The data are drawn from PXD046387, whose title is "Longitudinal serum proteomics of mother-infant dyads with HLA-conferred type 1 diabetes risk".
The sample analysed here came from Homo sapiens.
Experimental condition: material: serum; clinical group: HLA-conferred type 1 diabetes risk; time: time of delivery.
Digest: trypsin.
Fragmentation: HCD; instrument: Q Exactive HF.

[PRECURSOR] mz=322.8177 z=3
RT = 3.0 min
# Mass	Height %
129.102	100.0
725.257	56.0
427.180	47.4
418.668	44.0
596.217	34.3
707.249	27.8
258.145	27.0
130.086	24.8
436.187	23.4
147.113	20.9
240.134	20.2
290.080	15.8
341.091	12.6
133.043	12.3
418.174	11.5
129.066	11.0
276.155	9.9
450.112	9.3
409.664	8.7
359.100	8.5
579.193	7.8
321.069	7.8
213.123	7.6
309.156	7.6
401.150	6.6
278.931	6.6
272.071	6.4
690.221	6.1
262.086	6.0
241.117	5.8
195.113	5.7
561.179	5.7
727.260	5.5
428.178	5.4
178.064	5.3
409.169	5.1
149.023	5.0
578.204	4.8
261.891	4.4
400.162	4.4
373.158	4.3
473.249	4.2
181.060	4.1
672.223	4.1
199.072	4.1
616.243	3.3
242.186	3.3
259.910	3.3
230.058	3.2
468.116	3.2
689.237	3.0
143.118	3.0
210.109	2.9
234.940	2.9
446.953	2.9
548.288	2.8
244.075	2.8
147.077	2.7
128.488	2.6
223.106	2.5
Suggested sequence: LKEC[Carbamidomethyl]C[Carbamidomethyl]EK - 0.50; IKEC[Carbamidomethyl]C[Carbamidomethyl]EK - 0.50
Fragment ions (first sequence):
  129.102 y_1-H2O
  130.086 y_1-NH3
  133.043 C(cam) immonium
  147.113 y_1
  242.186 b_2
  258.145 y_2-H2O
  262.086 int. EC[Carbamidomethyl]-CO
  272.071 int. EC[Carbamidomethyl]-H2O
  276.155 y_2
  290.080 int. EC[Carbamidomethyl]
  321.069 int. C[Carbamidomethyl]C[Carbamidomethyl]
  418.174 y_3-H2O
  418.668 y_6-NH3 2+
  427.180 y_6 2+
  436.187 y_3
  450.112 int. EC[Carbamidomethyl]C[Carbamidomethyl]
  578.204 y_4-H2O
  579.193 y_4-NH3
  596.217 y_4
  707.249 y_5-H2O
  725.257 y_5